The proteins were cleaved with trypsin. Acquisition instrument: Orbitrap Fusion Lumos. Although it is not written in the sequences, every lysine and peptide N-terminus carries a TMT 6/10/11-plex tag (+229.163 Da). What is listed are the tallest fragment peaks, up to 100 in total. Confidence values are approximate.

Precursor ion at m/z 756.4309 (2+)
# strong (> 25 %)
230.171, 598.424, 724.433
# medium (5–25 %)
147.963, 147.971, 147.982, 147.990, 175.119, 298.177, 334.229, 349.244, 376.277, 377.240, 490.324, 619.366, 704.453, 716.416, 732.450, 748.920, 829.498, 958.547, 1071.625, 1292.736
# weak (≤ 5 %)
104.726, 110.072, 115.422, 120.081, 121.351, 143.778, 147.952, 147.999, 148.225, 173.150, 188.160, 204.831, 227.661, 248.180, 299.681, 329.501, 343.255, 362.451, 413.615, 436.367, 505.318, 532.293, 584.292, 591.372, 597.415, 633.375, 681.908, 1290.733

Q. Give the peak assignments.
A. 376.277 [y1 +K]; 505.318 [y2 +E]; 633.375 [y3 +Q]; 377.240 [b1 +F]; 490.324 [b2 +L]; 619.366 [b3 +E]; 732.450 [b4 +L]; 716.416 [y4-CH4SO]; 829.498 [y5-CH4SO]; 958.547 [y6-CH4SO]; 1071.625 [y7-CH4SO]; 349.244 [a1]; 591.372 [a3]; 704.453 [a4]; 724.433 [precursor-CH4SO++]; 120.081 [imm. F]; 230.171 [tag ion]

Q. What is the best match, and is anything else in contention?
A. FLELM[Oxidation]QEK (prob. 99%)

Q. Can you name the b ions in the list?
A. b1, b2, b3 and b4.

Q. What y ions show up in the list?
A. y1, y2 and y3.

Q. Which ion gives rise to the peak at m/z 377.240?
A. Peak m/z 377.240 -> b1: the first residue (F), charge 1+.